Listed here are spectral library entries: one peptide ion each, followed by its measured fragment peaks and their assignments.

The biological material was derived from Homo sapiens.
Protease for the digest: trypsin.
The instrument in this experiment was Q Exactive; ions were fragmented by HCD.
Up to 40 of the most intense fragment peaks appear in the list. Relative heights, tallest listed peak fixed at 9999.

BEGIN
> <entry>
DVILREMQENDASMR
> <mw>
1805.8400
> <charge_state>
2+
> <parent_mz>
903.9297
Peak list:
100.434; 4265 | 100.490; 3025 | 129.102; 3950 | 130.086; 1895 | 147.113; 2226
173.129; 3271 | 175.119; 3786 (y1) | 186.087; 1584 | 201.123; 4587 | 244.165; 5345
285.156; 3182 | 328.186; 1648 (b3) | 464.228; 8088 (y4) | 693.297; 1610 (y6) | 823.425; 1742
831.036; 2146 | 831.373; 2944 | 846.411; 9999 (y14^2) | 852.370; 2786 | 852.705; 2072
854.964; 6290 | 855.451; 3258 | 882.722; 5006 | 883.055; 5533 | 894.916; 2121 (precursor-18^2)
895.412; 6468 (precursor-17^2) | 944.358; 1874 | 1008.356; 1506 | 1080.480; 1784 | 1081.446; 1806 (y9)
1107.426; 1584 | 1144.477; 4215 | 1208.469; 2627 | 1210.477; 2547 (y10) | 1264.612; 1889
1265.619; 2530 | 1343.623; 8322 (b11) | 1443.640; 1500 | 1562.656; 3035 | 1563.664; 3273
END
Probability: 99%

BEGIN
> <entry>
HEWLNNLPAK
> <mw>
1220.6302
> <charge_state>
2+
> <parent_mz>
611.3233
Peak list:
110.071; 9999 (immonium H) | 120.081; 1437 | 129.102; 5693 (y1-18) | 130.086; 1780 (y1-17) | 136.076; 751
141.102; 724 (internal-PA-28) | 147.113; 3413 (y1) | 156.113; 652 | 169.097; 881 (internal-PA) | 175.119; 1225
218.150; 1691 (y2) | 221.103; 994 | 239.114; 3257 (a2) | 249.098; 2104 (b2-18) | 267.108; 6396 (b2)
306.120; 724 | 315.203; 8861 (y3) | 342.177; 1055 (internal-LNN) | 397.682; 646 (b6^2) | 428.287; 917 (y4)
435.178; 755 (b3-18) | 453.186; 1421 (b3) | 528.256; 783 (internal-WLNN) | 566.271; 1117 (b4) | 641.340; 1352
656.374; 1286 (y6) | 677.339; 589 | 680.314; 1588 (b5) | 690.376; 826 | 769.455; 1433 (y7)
777.332; 586 (b6-17) | 794.356; 4104 (b6) | 879.446; 1457 (a7) | 890.416; 861 (b7-17) | 907.439; 2822 (b7)
946.476; 828 | 955.535; 4602 (y8) | 1002.504; 826 | 1084.578; 2466 (y9) | 1093.537; 789
END
Probability: 99%

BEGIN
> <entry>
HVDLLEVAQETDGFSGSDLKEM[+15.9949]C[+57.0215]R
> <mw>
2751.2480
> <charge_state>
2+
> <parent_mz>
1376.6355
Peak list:
110.071; 1683 (immonium H) | 138.055; 941 | 153.011; 943 | 175.118; 1095 (y1) | 209.140; 1350 (a2)
237.134; 2158 (b2) | 303.877; 1013 | 334.150; 911 (b3-18) | 352.161; 1928 (b3) | 465.245; 3067 (b4)
550.335; 1009 (a5) | 578.330; 3338 (b5) | 611.225; 1058 (y4) | 707.371; 4740 (b6) | 788.407; 1582 (y6-64)
806.438; 5379 (b7) | 852.403; 2890 (y6) | 877.475; 3272 (b8) | 1005.534; 2277 (b9) | 1133.056; 4452
1133.559; 8021 | 1198.511; 1237 (y10) | 1258.566; 963 (y22^2) | 1335.621; 1532 | 1338.609; 3004 (y12-64)
1344.627; 9999 (precursor-64^2) | 1350.655; 3908 (b12) | 1367.623; 1890 (precursor-18^2) | 1368.120; 4321 (precursor-17^2) | 1402.609; 4113 (y12)
1404.597; 1019 | 1554.701; 1429 | 1618.679; 1036 (y14) | 1619.690; 1230 (y14 M+1) | 1662.821; 1494
1683.727; 929 (y15-64) | 1747.732; 992 (y15) | 1882.815; 1572 (y17-64) | 1900.872; 1082 | 1946.825; 1538 (y17)
END
Probability: 99%